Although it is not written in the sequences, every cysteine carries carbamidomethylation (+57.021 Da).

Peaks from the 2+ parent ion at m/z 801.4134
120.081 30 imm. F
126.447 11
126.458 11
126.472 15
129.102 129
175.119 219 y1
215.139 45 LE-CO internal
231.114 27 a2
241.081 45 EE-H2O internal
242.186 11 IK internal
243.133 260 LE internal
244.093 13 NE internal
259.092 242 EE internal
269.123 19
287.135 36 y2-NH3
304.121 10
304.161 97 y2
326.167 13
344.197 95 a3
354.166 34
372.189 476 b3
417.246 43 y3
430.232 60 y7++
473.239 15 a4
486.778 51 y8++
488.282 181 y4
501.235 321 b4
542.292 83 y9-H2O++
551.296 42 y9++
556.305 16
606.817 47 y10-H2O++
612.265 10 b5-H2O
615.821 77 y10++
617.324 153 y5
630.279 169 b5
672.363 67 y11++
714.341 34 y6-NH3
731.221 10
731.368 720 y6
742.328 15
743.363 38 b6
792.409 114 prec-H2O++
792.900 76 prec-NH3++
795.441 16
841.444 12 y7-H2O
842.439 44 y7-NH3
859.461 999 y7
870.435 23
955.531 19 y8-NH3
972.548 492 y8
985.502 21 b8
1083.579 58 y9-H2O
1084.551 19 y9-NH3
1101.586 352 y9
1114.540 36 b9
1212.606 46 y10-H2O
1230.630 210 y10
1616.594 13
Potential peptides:
- [Gln->pyro-Glu]-QFLEEIKNEAIER [99%]
Matched intensity: 95%
Neutral mass: 1600.812 Da
Residues whose order the peaks leave open: Q1-F2

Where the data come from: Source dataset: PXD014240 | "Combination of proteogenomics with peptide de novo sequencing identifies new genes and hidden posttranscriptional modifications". This sample is of Sordaria macrospora origin. Sample conditions: strain: R19027 (wild type); genotype: wild type; genome: PRJNA391581; material: mycelium; time: 7 days; medium: BMM liquid medium; method: trypsin digestion, pH 8. The sample was digested using trypsin.